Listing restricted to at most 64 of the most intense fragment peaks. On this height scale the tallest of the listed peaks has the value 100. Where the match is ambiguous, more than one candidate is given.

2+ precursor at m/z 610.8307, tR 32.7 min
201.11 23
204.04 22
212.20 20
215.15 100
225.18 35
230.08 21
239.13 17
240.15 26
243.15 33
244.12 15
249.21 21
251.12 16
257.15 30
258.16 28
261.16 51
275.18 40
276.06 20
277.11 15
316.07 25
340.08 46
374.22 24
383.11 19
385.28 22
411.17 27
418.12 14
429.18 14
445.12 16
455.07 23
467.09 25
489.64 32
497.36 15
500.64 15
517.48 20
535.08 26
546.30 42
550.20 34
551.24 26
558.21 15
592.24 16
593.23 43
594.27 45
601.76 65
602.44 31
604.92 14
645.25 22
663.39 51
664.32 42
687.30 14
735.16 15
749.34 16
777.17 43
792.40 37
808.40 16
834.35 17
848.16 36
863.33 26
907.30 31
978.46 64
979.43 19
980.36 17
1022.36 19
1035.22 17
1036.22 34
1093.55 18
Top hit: ELDAELFQKK [high, 99%]
Elemental formula: C55H89N13O18
Theoretical neutral mass: 1219.6449 Da
Protein: Transcriptional regulatory protein MalR (malR, O05251)
Neutral mass: 1219.647 Da
Marked peaks: 215.15: a2 | 243.15: b2 | 257.15: y2-H2O | 275.18: y2 | 340.08: b3-H2O | 385.28: y3-H2O | 411.17: b4-H2O | 429.18: b4 | 489.64: y8^2 | 546.30: y9^2 | 550.20: y4 | 558.21: b5 | 601.76: p-H2O^2 | 663.39: y5 | 792.40: y6 | 863.33: y7 | 978.46: y8 | 979.43: y8 M+1

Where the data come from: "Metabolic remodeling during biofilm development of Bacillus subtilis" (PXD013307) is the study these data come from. The biological source of the sample is Bacillus subtilis subsp. subtilis NCIB 3610 = ATCC 6051 = DSM 10. Experimental condition: strain: NCIB 3610; material: pellicle biofilm cells; time: 28 h. Proteolysis was carried out with trypsin. Ions fragmented via HCD. Fragment tolerance: 0.5 m/z.